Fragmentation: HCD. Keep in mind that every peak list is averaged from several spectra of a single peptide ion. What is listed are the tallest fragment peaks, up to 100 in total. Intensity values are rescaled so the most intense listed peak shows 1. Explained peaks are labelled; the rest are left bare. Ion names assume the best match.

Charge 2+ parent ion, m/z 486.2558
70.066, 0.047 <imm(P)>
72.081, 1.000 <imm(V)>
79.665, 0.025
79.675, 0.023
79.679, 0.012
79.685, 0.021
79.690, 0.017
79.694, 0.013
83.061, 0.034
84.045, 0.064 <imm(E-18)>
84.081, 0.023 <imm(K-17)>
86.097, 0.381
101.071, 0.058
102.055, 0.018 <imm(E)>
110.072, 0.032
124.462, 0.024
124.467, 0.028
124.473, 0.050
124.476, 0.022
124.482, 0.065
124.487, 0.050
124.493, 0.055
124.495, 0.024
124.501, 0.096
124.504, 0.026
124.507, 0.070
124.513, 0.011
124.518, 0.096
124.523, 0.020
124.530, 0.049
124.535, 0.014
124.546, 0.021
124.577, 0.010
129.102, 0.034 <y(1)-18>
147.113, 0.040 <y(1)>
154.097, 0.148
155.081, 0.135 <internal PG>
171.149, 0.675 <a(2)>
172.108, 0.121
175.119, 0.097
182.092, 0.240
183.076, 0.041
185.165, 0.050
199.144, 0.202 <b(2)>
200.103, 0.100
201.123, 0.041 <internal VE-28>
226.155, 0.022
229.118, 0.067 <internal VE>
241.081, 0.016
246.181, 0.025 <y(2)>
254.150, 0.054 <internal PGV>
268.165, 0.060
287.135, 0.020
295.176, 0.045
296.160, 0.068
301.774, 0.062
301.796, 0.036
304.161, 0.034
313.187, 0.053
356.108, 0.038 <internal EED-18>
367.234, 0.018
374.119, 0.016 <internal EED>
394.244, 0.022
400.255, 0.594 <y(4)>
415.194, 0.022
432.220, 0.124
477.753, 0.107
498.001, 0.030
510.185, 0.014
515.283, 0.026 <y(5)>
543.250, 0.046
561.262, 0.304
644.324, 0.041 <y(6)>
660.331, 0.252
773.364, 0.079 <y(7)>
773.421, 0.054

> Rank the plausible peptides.
#1 VVEEDPGVK - 0.99

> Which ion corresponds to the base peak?
The ion observed at m/z 72.081 is imm(V). It represents the immonium ion of valine.

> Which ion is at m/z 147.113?
The peak at m/z 147.113 is the ion y(1), which here means the last residue (K), charge 1+.